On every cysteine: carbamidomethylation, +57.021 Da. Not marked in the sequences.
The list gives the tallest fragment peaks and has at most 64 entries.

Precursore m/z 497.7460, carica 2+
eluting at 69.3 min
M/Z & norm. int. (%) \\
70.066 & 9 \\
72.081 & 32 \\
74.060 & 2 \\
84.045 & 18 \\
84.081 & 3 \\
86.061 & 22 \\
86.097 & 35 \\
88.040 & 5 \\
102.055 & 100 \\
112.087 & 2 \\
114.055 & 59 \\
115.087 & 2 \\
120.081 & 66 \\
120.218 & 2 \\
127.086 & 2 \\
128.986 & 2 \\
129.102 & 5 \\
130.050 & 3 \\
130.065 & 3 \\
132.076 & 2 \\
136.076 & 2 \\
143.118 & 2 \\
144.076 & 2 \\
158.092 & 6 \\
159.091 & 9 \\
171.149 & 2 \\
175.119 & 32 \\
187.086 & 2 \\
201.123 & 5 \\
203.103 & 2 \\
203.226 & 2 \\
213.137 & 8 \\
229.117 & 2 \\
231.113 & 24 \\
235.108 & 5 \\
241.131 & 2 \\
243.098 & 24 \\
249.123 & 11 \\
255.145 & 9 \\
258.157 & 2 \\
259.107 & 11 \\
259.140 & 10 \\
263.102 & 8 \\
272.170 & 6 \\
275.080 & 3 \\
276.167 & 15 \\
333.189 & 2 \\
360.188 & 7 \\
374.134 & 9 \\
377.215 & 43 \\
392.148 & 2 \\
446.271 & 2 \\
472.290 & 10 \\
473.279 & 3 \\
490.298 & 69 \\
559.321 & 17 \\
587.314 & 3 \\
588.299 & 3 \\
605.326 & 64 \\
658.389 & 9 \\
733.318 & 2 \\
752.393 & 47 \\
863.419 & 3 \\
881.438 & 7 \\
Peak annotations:
175.12 → y1
276.17 → y2
377.22 → y3
490.30 → y4
605.33 → y5
752.39 → y6
881.44 → y7
114.06 → b1
243.10 → b2
158.09 → y1-NH3
258.16 → y2-H2O
259.14 → y2-NH3
360.19 → y3-NH3
472.29 → y4-H2O
587.31 → y5-H2O
588.30 → y5-NH3
863.42 → y7-H2O
86.06 → a1
201.12 → DL-CO internal
203.10 → TT internal
229.12 → DL internal
235.11 → FD-CO internal
263.10 → FD internal
374.13 → EFD-H2O internal
392.15 → EFD internal
74.06 → imm(T)
84.05 → imm(E-H2O)
86.10 → imm(L/I)
88.04 → imm(D)
102.06 → imm(E)
112.09 → imm(R-NH3)
120.08 → imm(F)
Suggested sequence: [+42.0106]-AEFDLTTR
Assignment confidence: 0.99
Modifications: acetylation on the N-terminus
Calculated monoisotopic mass: 993.4767 Da
Source protein: Eukaryotic translation initiation factor 3 subunit E (DPMN_177098, A0A9D4EAE0)
Observed mass: 993.477 Da
Order taken from the database: none

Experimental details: This sample is of Dreissena polymorpha origin. Cleaved with trypsin. What were the spectra measured on? Q Exactive HF.